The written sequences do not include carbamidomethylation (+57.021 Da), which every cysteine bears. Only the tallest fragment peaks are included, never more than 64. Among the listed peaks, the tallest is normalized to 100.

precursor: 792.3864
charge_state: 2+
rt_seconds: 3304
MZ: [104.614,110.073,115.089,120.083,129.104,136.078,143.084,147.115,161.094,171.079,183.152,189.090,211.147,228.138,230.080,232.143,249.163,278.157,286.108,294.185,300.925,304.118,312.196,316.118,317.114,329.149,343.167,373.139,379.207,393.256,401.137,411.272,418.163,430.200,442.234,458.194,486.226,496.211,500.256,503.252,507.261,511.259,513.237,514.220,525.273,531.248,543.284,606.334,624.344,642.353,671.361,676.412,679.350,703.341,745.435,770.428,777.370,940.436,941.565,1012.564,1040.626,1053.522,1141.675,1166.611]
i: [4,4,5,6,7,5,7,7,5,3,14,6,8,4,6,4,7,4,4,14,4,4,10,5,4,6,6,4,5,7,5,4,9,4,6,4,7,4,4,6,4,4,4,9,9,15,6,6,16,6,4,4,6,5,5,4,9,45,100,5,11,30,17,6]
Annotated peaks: y8 = 940.436; y9 = 1053.522; b5 = 531.248; b4 = 418.163; b5-NH3 = 514.220; y7 = 777.370; y1 = 147.115; y1-H2O = 129.104; a5 = 503.252; b2 = 189.090; imm. F = 120.083; DNL internal = 343.167; y10 = 1166.611; a2 = 161.094; y3 = 379.207; imm. Y = 136.078; b4-NH3 = 401.137; b3-H2O = 286.108; b5-H2O = 513.237; SDN internal = 317.114; b3 = 304.118; SDNL internal = 430.200; y2 = 278.157; b2-H2O = 171.079
Candidate: TSDNLIYN[-17.0265]GPFTMK, likely, 70% / something else, long shot, 30%

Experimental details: Conditions of this sample: material: bacterial cells; medium: meat simulation medium; time: exponential growth phase. The digesting enzyme was trypsin. Setup: Q Exactive HF-X, HCD.